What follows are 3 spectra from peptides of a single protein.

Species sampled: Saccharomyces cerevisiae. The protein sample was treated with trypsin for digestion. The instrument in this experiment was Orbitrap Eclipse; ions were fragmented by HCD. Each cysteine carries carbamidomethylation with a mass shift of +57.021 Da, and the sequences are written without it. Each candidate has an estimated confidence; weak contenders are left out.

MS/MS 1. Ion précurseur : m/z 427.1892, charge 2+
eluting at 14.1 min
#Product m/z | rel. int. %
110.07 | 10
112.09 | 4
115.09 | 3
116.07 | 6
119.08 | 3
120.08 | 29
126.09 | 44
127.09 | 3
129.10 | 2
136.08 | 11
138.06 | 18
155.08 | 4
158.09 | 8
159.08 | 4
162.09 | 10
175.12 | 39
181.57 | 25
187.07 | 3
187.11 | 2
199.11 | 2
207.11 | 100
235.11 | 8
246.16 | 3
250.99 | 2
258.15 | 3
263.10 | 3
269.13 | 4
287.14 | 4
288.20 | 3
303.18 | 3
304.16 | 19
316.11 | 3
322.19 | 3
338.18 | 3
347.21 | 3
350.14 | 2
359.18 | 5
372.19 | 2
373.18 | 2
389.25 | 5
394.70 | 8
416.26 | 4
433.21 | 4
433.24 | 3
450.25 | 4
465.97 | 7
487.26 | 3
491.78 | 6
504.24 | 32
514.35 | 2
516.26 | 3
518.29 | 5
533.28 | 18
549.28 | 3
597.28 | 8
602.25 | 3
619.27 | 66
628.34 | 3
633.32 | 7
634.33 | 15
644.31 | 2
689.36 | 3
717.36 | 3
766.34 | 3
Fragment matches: y1 +R = 175.12, y2 +E = 304.16, y3 +E = 433.21, y4 +A = 504.24, y5 +D = 619.27, y6 +F = 766.34, b2 +SF = 235.11, b3 +D = 350.14, y1-NH3 = 158.09, y2-NH3 = 287.14, y5-NH3 = 602.25, a2 = 207.11, int(DA-CO) = 159.08, int(DA) = 187.07, int(FD) = 263.10, int(DAE) = 316.11, R-NH3 immonium = 112.09, F immonium = 120.08
ID: SFDAEER
Estimated probability: 99%

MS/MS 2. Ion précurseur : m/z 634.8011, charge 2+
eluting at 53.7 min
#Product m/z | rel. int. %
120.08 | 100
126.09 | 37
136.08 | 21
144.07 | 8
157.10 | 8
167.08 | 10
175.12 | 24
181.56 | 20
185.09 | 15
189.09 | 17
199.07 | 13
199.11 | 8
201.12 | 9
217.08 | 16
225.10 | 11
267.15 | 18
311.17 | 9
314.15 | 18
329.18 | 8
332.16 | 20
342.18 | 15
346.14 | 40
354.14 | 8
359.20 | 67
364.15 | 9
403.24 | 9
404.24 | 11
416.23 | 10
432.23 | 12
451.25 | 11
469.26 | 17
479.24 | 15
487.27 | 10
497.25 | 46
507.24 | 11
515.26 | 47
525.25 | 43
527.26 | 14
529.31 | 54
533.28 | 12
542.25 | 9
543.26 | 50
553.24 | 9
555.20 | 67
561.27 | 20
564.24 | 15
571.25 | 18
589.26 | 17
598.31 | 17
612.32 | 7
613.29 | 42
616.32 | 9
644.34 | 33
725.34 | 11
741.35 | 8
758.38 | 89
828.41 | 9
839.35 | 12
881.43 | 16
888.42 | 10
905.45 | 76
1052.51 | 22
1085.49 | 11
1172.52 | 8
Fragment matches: y1 +R = 175.12, y3 +PS = 359.20, y5 +GL = 529.31, y6 +D = 644.34, y7 +N = 758.38, y8 +F = 905.45, y9 +F = 1052.51, b2 +DT = 217.08, b3 +F = 364.15, y3-NH3 = 342.18, y7-NH3 = 741.35, y8-NH3 = 888.42, b2-H2O = 199.07, b3-H2O = 346.14, a2 = 189.09, int(PS-CO) = 157.10, int(PS-H2O) = 167.08, int(PS) = 185.09, F immonium = 120.08
ID: DTFFNDGLPSR
Estimated probability: 99%

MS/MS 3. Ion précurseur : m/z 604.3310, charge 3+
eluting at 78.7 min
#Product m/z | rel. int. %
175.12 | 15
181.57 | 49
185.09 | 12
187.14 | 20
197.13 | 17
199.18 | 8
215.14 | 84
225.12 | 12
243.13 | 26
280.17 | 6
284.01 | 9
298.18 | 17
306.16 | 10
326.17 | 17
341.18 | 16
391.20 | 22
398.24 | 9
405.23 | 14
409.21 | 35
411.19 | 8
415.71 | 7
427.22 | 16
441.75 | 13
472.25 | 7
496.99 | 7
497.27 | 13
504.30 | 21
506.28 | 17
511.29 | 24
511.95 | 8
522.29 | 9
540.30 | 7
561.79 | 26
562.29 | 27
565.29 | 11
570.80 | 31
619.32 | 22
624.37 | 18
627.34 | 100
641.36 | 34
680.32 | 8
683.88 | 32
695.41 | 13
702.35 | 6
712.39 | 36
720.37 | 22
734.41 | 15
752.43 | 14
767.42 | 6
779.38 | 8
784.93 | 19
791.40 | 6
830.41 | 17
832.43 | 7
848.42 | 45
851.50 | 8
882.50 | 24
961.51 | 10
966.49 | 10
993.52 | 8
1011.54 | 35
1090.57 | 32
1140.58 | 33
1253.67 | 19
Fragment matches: y1 +R = 175.12, y2 +M = 306.16, y3 +V = 405.23, y4 +V = 504.30, y5 +H = 641.36, y6 +A = 712.39, y7 +K(ac) = 882.50, y7++ = 441.75, y8 +E = 1011.54, y8++ = 506.28, y9 +E = 1140.58, y9++ = 570.80, y10 +L = 1253.67, y10++ = 627.34, y11++ +I = 683.88, y12++ +T = 734.41, y13++ +T = 784.93, b2 +EL = 243.13, y8-H2O++ = 497.27, y9-H2O++ = 561.79, b2-H2O = 225.12, b3-H2O = 326.17, b4-H2O = 427.22, b5-H2O = 540.30, a2 = 215.14, y9-H2O++ M+1 = 562.29
ID: ELTTILEEK(ac)AHVVMR
Estimated probability: 99%

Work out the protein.
E3 ubiquitin-protein ligase TOM1 (TOM1, Q03280).